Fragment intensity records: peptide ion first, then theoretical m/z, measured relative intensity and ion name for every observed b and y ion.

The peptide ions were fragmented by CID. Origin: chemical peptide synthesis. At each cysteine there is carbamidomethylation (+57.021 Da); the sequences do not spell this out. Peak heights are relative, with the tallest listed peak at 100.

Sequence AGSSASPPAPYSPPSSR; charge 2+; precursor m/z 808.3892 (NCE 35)
262.151	1	y2
303.130	1	b4
349.183	1	y3
374.167	1	b5
445.722	1	y8^2+
446.236	2	y4
461.199	6	b6
481.241	1	y9^2+
529.767	1	y10^2+
543.289	29	y5
558.252	1	b7
578.293	100	y11^2+
621.809	11	y12^2+
630.321	10	y6
655.305	1	b8
657.328	1	y13^2+
700.844	2	y14^2+
726.342	24	b9
744.360	2	y15^2+
772.871	1	y16^2+
793.384	1	y7
823.394	1	b10
890.437	45	y8
961.474	2	y9
986.458	8	b11
1058.526	10	y10
1073.490	21	b12
1155.579	75	y11
1170.543	1	b13
1242.611	14	y12
1267.595	1	b14
1313.648	1	y13
1354.627	1	b15
1400.680	1	y14
1441.659	1	b16

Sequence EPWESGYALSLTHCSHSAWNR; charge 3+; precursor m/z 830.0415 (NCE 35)
289.162	1	y2
317.159	1	y5^2+
413.182	1	b3
429.204	1	y7^2+
475.241	1	y3
509.220	1	y8^2+
542.225	1	b4
546.278	1	y4
577.749	6	y9^2+
628.273	9	y10^2+
629.257	1	b5
633.310	4	y5
684.815	9	y11^2+
728.331	35	y12^2+
736.346	1	b13^2+
770.369	2	y6
784.873	26	y13^2+
820.392	28	y14^2+
849.341	1	b7
857.401	1	y7
901.923	25	y15^2+
920.378	1	b8
930.434	68	y16^2+
971.923	1	b17^2+
973.950	100	y17^2+
1017.432	2	y8
1033.463	1	b9
1038.471	20	y18^2+
1100.481	1	b19^2+
1154.491	1	y9
1180.037	1	y20^2+
1233.579	1	b11
1255.539	1	y10
1368.623	1	y11
1455.655	1	y12
1471.685	1	b13

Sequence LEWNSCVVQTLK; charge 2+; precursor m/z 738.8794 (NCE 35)
243.134	6	b2
260.197	3	y2
344.224	1	y6^2+
361.245	16	y3
424.239	1	y7^2+
429.213	6	b3
467.755	1	y8^2+
489.303	29	y4
524.776	1	y9^2+
543.256	8	b4
588.372	28	y5
617.816	100	y10^2+
630.288	6	b5
682.337	4	y11^2+
687.440	16	y6
790.319	2	b6
847.471	27	y7
889.387	6	b7
934.503	42	y8
988.456	10	b8
1048.546	30	y9
1116.514	8	b9
1217.562	8	b10
1234.625	21	y10
1330.646	4	b11
1363.667	1	y11

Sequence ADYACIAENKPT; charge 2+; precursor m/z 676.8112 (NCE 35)
217.118	42	y2
330.172	1	y6^2+
345.213	16	y3
350.135	10	b3
386.714	1	y7^2+
421.172	11	b4
459.256	18	y4
466.729	2	y8^2+
502.247	1	y9^2+
568.756	3	b10^2+
581.202	13	b5
583.779	21	y10^2+
588.299	35	y5
641.293	4	y11^2+
659.336	81	y6
694.286	31	b6
765.324	30	b7
772.420	17	y7
894.366	24	b8
932.451	27	y8
1003.488	10	y9
1008.409	21	b9
1136.504	100	b10
1166.551	1	y10
1233.557	1	b11
1281.578	1	y11

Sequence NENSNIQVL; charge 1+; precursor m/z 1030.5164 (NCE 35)
358.136	2	b3
359.229	1	y3
445.168	2	b4
472.313	1	y4
559.211	8	b5
586.356	2	y5
672.295	70	b6
673.388	5	y6
787.431	7	y7
800.353	28	b7
899.422	100	b8
916.473	2	y8

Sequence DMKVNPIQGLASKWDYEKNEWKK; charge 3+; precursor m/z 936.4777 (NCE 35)
275.208	2	y2
343.171	3	b6^2+
375.170	26	b3
461.287	23	y3
474.238	100	b4
481.259	1	y7^2+
492.253	2	b9^2+
548.795	5	b10^2+
562.790	8	y8^2+
584.313	7	b11^2+
588.281	65	b5
590.330	12	y4
620.304	5	y9^2+
627.829	3	b12^2+
685.334	7	b6
704.373	35	y5
713.344	32	y10^2+
777.391	16	y11^2+
784.916	17	b14^2+
798.418	23	b7
820.907	22	y12^2+
832.468	45	y6
842.430	78	b15^2+
856.426	54	y13^2+
912.968	20	y14^2+
923.961	10	b16^2+
926.476	18	b8
941.478	12	y15^2+
961.510	21	y7
983.498	10	b9
988.483	29	b17^2+
1052.530	36	b18^2+
1096.582	33	b10
1109.552	11	b19^2+
1124.573	67	y8
1174.073	79	b20^2+
1239.600	31	y9
1254.651	19	b12
1331.160	53	b22^2+
1346.699	1	y22^2+
1382.746	13	b13
1425.680	46	y10
1553.775	6	y11
1568.825	3	b14
1640.807	9	y12
1683.852	2	b15
1711.844	8	y13
1824.928	1	y14
1846.916	1	b16
1881.949	2	y15
1975.958	3	b17

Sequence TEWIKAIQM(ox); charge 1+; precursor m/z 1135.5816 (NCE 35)
407.196	1	y3
417.177	21	b3
478.233	2	y4
530.261	21	b4
606.328	17	y5
658.356	12	b5
719.412	7	y6
729.393	57	b6
842.477	100	b7
905.491	16	y7
970.536	49	b8
1034.534	1	y8

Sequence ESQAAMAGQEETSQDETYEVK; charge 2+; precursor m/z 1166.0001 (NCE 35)
345.140	2	b3
375.224	12	y3
416.178	4	b4
487.215	13	b5
538.287	26	y4
600.275	33	y10^2+
618.255	22	b6
639.335	38	y5
689.292	31	b7
729.318	10	y12^2+
746.314	9	b8
768.377	22	y6
821.858	4	y14^2+
857.376	12	y15^2+
874.372	25	b9
883.404	54	y7
922.896	10	y16^2+
958.415	3	y17^2+
1003.415	25	b10
1011.463	39	y8
1057.963	23	y19^2+
1098.495	82	y9
1101.479	5	y20^2+
1132.458	30	b11
1199.543	64	y10
1233.505	20	b12
1320.537	5	b13
1328.585	51	y11
1448.596	14	b14
1457.628	61	y12
1563.623	9	b15
1585.686	12	y13
1642.708	100	y14
1692.665	9	b16
1713.745	53	y15
1793.713	5	b17
1844.786	15	y16
1915.823	4	y17
1956.776	3	b18
1986.860	1	y18

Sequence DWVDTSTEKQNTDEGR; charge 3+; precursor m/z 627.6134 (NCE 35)
232.140	1	y2
238.609	1	y4^2+
302.114	20	b2
346.154	1	y6^2+
361.183	1	y3
401.182	7	b3
410.183	1	y7^2+
474.231	2	y8^2+
476.210	4	y4
516.209	2	b4
531.741	1	b9^2+
538.752	2	y9^2+
577.258	4	y5
589.276	5	y10^2+
595.770	6	b10^2+
617.257	4	b5
632.792	1	y11^2+
652.791	3	b11^2+
683.316	10	y12^2+
691.301	4	y6
703.315	4	b12^2+
704.289	1	b6
740.829	57	y13^2+
760.829	2	b13^2+
790.363	100	y14^2+
805.336	1	b7
819.359	1	y7
825.350	1	b14^2+
853.861	1	b15^2+
883.403	1	y15^2+
934.379	1	b8
947.454	1	y8
1062.474	1	b9
1190.532	1	b10
1304.575	1	b11

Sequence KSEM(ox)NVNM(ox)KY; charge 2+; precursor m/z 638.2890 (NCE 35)
182.081	1	y1
216.134	1	b2
310.176	3	y2
335.665	1	y5^2+
345.177	3	b3
353.165	1	b6^2+
410.187	2	b7^2+
457.212	3	y3
466.204	1	y7^2+
483.705	2	b8^2+
492.212	1	b4
547.752	3	b9^2+
571.254	6	y4
574.242	6	y9^2+
606.255	100	b5
670.323	1	y5
705.324	8	b6
784.366	1	y6
819.367	5	b7
931.401	1	y7
966.402	10	b8
1060.444	2	y8
1094.497	1	b9
1147.476	6	y9

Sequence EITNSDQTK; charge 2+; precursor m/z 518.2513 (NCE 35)
147.113	1	y1
243.134	18	b2
248.160	26	y2
289.643	1	y5^2+
344.182	20	b3
346.664	4	y6^2+
376.219	17	y3
397.188	100	y7^2+
453.730	10	y8^2+
458.225	16	b4
491.246	83	y4
578.278	60	y5
660.284	12	b6
692.321	88	y6
788.342	9	b7
793.369	84	y7
889.390	7	b8
906.453	4	y8

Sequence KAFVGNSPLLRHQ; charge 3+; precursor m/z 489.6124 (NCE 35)
147.076	14	y1
174.108	1	b3^2+
200.139	2	b2
220.622	1	y3^2+
252.152	1	b5^2+
277.164	4	y4^2+
284.135	3	y2
309.174	1	b6^2+
347.208	2	b3
382.232	16	y6^2+
401.216	5	b8^2+
425.748	7	y7^2+
440.236	14	y3
446.276	9	b4
457.758	12	b9^2+
482.770	1	y8^2+
503.298	4	b5
511.281	10	y9^2+
514.300	2	b10^2+
553.320	13	y4
560.815	8	y10^2+
592.351	6	b11^2+
617.341	5	b6
634.349	15	y11^2+
660.880	100	b12^2+
666.405	7	y5
669.867	73	y12^2+
704.373	7	b7
763.457	8	y6
801.425	1	b8
850.489	7	y7
914.509	2	b9
964.532	1	y8
1021.554	1	y9
1027.594	1	b10
1120.622	1	y10
1183.695	1	b11

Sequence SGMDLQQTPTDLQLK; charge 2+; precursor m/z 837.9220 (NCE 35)
260.197	3	y2
276.101	1	b3
388.255	4	y3
391.128	5	b4
407.737	1	y7^2+
458.261	2	y8^2+
501.340	12	y4
504.212	12	b5
522.290	1	y9^2+
586.320	2	y10^2+
616.366	5	y5
632.271	13	b6
642.862	2	y11^2+
700.375	1	y12^2+
717.414	3	y6
760.329	18	b7
765.895	2	y13^2+
794.406	1	y14^2+
814.467	100	y7
861.377	21	b8
915.515	62	y8
958.430	1	b9
1043.573	31	y9
1059.478	2	b10
1171.632	24	y10
1174.505	7	b11
1284.716	6	y11
1287.589	6	b12
1399.743	2	y12
1415.647	6	b13
1528.731	6	b14
1530.783	1	y13

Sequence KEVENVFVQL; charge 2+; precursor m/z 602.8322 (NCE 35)
258.145	1	b2
260.160	31	y2
300.653	1	b5^2+
350.187	1	b6^2+
357.213	6	b3
359.229	12	y3
423.721	13	b7^2+
473.256	54	b8^2+
486.256	9	b4
506.297	34	y4
537.285	100	b9^2+
600.299	1	b5
605.366	1	y5
699.367	59	b6
719.409	4	y6
846.436	50	b7
848.451	4	y7
945.504	89	b8
947.520	2	y8
1073.563	10	b9
1076.562	1	y9